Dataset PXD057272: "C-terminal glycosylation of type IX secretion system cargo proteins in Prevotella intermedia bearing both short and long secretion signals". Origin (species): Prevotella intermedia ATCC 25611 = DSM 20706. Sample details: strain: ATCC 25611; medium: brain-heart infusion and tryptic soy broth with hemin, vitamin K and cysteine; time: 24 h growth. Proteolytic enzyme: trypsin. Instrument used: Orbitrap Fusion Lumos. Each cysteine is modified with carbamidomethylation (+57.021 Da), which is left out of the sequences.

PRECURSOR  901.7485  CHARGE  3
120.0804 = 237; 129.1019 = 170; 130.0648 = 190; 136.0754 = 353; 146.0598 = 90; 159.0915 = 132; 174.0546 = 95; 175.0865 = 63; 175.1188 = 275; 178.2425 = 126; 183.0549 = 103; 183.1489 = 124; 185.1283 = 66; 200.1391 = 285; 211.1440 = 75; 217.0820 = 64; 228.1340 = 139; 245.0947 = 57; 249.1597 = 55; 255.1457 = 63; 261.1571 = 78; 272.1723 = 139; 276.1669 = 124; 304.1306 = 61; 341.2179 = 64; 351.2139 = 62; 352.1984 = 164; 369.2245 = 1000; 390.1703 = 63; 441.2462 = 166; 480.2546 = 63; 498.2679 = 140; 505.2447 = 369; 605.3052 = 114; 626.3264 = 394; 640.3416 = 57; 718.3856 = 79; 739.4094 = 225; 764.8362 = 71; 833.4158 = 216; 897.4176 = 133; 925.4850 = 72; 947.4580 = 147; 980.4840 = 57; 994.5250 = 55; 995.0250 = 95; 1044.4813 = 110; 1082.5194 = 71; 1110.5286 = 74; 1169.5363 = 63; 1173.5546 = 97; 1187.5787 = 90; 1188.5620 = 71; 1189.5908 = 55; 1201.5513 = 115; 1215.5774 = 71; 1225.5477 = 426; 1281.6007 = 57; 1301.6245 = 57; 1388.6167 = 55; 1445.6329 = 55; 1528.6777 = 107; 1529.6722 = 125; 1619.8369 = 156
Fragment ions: y2 at 261.1571 | y4 at 505.2447 | y8 at 897.4176 | y9 at 1044.4813 | b5 at 605.3052 | b6 at 718.3856 | b7 at 833.4158 | b8 at 947.4580 | b9 at 1110.5286 | b10 at 1225.5477 | b11 at 1388.6167 | b12 at 1445.6329 | y1-H2O at 129.1019 | y4-CH4SO at 441.2462 | y9-CH4SO at 980.4840 | b13-H2O at 1528.6777 | b13-NH3 at 1529.6722 | b13-H2O++ at 764.8362 | Imm-F at 120.0804 | Imm-Y at 136.0754
Possible identities:
* RGYLDLDNYDYGTLFGTSFPM(+15.99)NK (99%)
Modified residues: oxidation on M21; Formula: C122H175N29O39S; Monoisotopic mass: 2702.2323 Da; Mass error: -3.2 ppm; Intensity explained: 36%; Backbone bonds with an ion: 12 of 22; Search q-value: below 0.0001; Residues whose order the peaks leave open: R1-D5, T13-L14, G16-F19, P20-M21, N22-K23